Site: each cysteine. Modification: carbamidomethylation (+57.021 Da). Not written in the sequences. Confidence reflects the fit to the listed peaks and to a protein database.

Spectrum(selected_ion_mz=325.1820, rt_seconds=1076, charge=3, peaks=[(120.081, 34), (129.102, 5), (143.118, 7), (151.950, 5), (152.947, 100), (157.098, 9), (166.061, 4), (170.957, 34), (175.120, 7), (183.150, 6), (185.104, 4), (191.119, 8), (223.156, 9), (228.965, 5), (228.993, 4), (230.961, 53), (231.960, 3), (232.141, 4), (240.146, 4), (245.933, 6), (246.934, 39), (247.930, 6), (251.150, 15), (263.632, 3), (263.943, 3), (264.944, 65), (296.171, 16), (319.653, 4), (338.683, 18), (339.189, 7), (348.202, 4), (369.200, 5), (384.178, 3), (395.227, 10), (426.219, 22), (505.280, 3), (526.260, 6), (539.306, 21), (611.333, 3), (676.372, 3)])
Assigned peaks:
- 175.120: y1
- 232.141: y2
- 369.200: y3
- 185.104: y3²⁺
- 426.219: y4
- 539.306: y5
- 676.372: y6
- 338.683: y6²⁺
- 395.227: y7²⁺
- 296.171: y8³⁺
- 157.098: a2
Potential peptides:
* SPLHIGHGR | 0.99
Modifications: none
Chemical formula: C42H68N16O11
Monoisotopic mass: 972.5253 Da
Error: -1.2 ppm
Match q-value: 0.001
Observed mass: 972.524 Da
Cleavage: one end was not made by the enzyme

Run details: Sample details: organism: Metallosphaera javensis; material: whole cells; treatment: none (host monoculture). The sample was digested using trypsin. Fragmentation by HCD; spectra measured on Orbitrap Exploris 480.